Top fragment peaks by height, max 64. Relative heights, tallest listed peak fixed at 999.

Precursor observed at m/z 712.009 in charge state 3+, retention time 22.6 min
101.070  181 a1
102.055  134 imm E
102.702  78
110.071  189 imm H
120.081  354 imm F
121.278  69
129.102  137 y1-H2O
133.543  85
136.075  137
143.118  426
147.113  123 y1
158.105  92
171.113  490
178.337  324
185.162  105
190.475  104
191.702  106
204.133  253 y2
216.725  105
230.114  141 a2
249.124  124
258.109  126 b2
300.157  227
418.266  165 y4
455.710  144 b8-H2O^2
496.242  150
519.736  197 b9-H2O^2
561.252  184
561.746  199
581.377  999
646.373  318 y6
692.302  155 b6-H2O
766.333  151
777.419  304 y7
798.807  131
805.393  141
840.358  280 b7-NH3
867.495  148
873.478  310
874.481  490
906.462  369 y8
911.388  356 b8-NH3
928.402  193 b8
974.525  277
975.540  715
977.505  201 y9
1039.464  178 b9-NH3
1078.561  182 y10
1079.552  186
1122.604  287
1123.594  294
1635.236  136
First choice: QELSDHFAQTAEMLDTLGK (confidence 0.99)
Modifications: none | Formula: C91H144N24O33S | Theoretical neutral mass: 2133.0048 Da | Matched intensity: 39% | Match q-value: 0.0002 | Neutral mass: 2133.005 Da | Residues whose order the peaks leave open: Q1-E2, L3-A8, L14-D15, T16-L17

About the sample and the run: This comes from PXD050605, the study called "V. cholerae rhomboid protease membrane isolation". Taxonomy: Vibrio cholerae O1 biovar El Tor str. N16961. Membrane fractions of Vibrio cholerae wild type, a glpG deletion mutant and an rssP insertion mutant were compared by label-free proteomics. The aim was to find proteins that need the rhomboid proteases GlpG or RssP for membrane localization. Proteolysis was carried out with trypsin. Acquisition was done on Orbitrap Fusion Lumos.